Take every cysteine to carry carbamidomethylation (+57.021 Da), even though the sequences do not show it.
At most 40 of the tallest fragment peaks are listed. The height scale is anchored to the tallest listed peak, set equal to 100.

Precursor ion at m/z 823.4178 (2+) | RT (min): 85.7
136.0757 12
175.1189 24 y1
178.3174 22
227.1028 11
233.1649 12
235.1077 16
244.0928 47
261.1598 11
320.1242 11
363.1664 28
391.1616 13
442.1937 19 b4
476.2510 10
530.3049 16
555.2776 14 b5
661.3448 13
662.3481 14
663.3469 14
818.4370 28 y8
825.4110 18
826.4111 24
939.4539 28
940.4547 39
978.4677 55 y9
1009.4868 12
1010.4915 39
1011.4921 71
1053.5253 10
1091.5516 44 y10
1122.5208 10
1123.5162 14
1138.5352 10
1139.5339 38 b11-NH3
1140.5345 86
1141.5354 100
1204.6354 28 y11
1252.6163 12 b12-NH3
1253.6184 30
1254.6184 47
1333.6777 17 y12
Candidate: SPQELLCGASLISDR - probable, 90%
Mods: only the fixed ones; Precursor error: +4.2 ppm; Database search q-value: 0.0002; Order not shown by the fragments: S1-Q3, G8-D14

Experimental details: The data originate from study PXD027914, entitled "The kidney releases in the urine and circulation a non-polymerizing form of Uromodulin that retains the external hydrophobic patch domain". Sampled organism(s): Homo sapiens. Sample details: method: Orbitrap Fusion Lumos, trypsin digest, EThcD. Protein cleavage by trypsin. Acquired with HCD fragmentation.